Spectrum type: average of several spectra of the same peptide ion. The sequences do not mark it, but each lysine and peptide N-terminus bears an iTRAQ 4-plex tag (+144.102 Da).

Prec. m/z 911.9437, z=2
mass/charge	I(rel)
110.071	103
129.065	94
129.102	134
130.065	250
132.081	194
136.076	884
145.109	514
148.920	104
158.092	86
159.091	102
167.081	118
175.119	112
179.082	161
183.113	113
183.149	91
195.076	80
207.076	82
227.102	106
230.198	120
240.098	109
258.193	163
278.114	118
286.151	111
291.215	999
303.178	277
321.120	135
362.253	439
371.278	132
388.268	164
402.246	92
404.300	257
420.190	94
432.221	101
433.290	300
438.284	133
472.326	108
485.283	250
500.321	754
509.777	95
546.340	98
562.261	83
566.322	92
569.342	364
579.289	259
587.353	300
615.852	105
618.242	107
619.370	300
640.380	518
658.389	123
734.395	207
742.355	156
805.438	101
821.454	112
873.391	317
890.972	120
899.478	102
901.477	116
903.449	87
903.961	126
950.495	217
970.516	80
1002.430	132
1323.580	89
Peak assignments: [(136.076, "imm(Y)"), (145.109, "whole tag"), (158.092, "y(1)-NH3"), (175.119, "y(1)"), (230.198, "a(1)"), (258.193, "b(1)"), (286.151, "y(2)-NH3"), (303.178, "y(2)"), (371.278, "b(2)"), (432.221, "y(3)"), (472.326, "a(3)"), (500.321, "b(3)"), (562.261, "y(4)-NH3"), (569.342, "b(4)-H2O"), (579.289, "y(4)"), (587.353, "b(4)"), (640.380, "b(5)-H2O"), (658.389, "b(5)"), (742.355, "y(5)"), (821.454, "b(6)"), (873.391, "y(6)"), (950.495, "b(7)"), (1002.430, "y(7)"), (1323.580, "y(10)")]
Peptide: IIESAYEMYFEQR - secure
Chemical formula: C80[13C]3H123N18[15N]O25S | Share of listed intensity explained: 48% | Backbone bonds with an ion: 12 of 12 | Residues the ladder does not order: none

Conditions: Material from Plasmodium falciparum was analysed. Spectra were acquired by HCD fragmentation.